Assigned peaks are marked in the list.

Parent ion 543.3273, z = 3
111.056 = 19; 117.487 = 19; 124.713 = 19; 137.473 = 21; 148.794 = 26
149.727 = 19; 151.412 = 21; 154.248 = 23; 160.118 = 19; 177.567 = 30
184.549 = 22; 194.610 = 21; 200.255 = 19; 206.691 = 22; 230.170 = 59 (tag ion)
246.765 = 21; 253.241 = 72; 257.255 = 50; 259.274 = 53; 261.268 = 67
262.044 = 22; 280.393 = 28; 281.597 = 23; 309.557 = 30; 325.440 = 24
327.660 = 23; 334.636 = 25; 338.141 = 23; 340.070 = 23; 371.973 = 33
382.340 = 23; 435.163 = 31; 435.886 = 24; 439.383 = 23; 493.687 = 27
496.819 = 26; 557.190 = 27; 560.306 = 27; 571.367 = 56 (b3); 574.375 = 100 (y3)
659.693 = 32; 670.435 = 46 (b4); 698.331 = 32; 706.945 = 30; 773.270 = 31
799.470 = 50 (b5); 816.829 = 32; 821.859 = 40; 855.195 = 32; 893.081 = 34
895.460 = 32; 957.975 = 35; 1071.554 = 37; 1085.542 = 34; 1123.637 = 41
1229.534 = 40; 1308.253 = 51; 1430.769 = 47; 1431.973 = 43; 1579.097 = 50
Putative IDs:
1. (+229.16)-ELVVEGTPPTK(+229.16)	90%
Elemental formula: C68[13C]8H128N14[15N]2O22 | Calculated mass: 1626.9598 Da | Error: +0.2 ppm | Intensity explained: 15% | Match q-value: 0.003 | Protein match: SCP domain-containing protein (MGAL_10B029064, A0A8B6EJQ6) | Residues: 52-62 | Order not fixed by the main ion series: E1-V3, G6-P8, P9-K11

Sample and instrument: The sample analysed here came from Mytilus galloprovincialis. Sample details: run type: fraction series; material: gills; mixed conditions: control, solvent control (acetone) and TDCPP 10 µg/L at 7 and 28 days; extract: high pH reversed-phase peptide fraction; fraction: fraction 4. The protease here was trypsin. Instrument for these spectra: LTQ Orbitrap Elite.